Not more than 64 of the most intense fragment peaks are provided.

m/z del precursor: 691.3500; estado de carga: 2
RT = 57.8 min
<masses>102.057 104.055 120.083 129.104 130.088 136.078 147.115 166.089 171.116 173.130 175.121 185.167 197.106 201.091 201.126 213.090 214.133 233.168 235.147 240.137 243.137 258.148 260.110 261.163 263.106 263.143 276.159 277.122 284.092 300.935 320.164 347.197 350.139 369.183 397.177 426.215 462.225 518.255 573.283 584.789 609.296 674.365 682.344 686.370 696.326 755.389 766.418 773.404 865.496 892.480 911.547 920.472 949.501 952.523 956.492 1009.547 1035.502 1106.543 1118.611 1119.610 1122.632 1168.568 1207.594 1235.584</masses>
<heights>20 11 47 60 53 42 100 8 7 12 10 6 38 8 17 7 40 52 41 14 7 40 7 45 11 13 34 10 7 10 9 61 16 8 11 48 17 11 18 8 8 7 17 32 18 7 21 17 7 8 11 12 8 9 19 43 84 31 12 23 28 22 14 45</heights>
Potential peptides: {"GRPDFISFDAEK": 0.99}
Modifications: none
Chemical formula: C62H92N16O20
Error: +13.1 ppm
Share of listed intensity explained: 74%
Protein: Small ribosomal subunit protein uS4 (rpsD, A0AAW8R8L7)
Residues: 161-172
Observed mass: 1380.685 Da
Specificity: one end was not made by the enzyme
Residues the ladder does not order: G1-R2, P3-D4
Peak assignments: 102.057 -> imm(E) | 120.083 -> imm(F) | 129.104 -> y1-H2O | 130.088 -> y1-NH3 | 147.115 -> y1 | 173.130 -> internal-IS-CO | 197.106 -> b2-NH3 | 201.091 -> internal-AE | 201.126 -> internal-IS | 213.090 -> internal-PD | 214.133 -> b2 | 233.168 -> internal-FI-CO | 258.148 -> y2-H2O | 261.163 -> internal-FI | 263.106 -> internal-DF | 276.159 -> y2 | 347.197 -> y3 | 350.139 -> internal-SFD | 426.215 -> b4 | 462.225 -> y4 | 518.255 -> b9++ | 573.283 -> b5 | 584.789 -> y10++ | 609.296 -> y5 | 682.344 -> p-H2O++ | 686.370 -> b6 | 696.326 -> y6 | 755.389 -> b7-H2O | 773.404 -> b7 | 892.480 -> a8 | 920.472 -> b8 | 956.492 -> y8 | 1035.502 -> b9 | 1106.543 -> b10 | 1168.568 -> y10 | 1207.594 -> a11 | 1235.584 -> b11

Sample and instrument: Sample conditions: material: bacterial cells; medium: meat simulation medium; time: exponential growth phase. Digested with trypsin. Instrument = Q Exactive HF-X; fragmentation = HCD.